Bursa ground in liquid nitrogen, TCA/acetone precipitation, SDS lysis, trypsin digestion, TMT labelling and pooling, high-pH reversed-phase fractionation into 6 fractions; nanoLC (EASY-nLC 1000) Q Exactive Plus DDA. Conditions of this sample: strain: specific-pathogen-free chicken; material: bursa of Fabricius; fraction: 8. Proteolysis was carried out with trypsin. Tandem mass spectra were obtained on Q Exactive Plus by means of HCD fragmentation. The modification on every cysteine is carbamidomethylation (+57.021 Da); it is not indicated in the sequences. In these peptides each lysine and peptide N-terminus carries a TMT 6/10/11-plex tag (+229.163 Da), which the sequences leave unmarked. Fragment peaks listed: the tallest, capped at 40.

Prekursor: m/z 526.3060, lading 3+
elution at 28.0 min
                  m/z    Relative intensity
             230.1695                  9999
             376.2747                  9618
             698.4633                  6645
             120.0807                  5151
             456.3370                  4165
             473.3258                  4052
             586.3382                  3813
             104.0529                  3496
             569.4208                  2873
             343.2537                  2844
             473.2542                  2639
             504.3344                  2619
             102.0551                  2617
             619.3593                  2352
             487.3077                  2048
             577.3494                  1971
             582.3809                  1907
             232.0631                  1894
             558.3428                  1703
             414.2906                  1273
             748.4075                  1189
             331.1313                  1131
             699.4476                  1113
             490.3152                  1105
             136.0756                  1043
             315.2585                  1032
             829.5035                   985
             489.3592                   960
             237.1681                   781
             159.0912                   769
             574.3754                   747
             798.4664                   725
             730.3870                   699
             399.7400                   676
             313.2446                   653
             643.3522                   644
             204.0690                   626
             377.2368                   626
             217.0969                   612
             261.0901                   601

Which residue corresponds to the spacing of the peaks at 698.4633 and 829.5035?
Taking the difference yields 131.0402, in agreement with methionine (M), residue mass 131.0405.

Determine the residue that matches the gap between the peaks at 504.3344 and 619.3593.
Observed 115.0249, residue mass 115.0269, matched to aspartate (D).

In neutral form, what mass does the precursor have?
1575.896 Da, from (m/z − 1.00728) × 3.

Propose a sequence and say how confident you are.
ILIEMEDQK (0.99)

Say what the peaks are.
y1 (376.2747), y2 (504.3344), y3 (619.3593), y4 (748.4075), b1 (343.2537), b2 (456.3370), b3 (569.4208), b4 (698.4633), b5 (829.5035), y2-NH3 (487.3077), y4-H2O (730.3870), a1 (315.2585), internal EM (261.0901), imm E (102.0551), imm M (104.0529), cleaved tag (230.1695)

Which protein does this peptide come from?
TRAF3 interacting protein 3 (TRAF3IP3, A0A8V1AFD1), residues 219 to 227.

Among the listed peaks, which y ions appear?
y1, y2, y3 and y4.

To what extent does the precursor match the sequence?
The error is +0.9 ppm, given a calculated m/z of 526.3055.

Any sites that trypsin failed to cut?
Zero missed sites.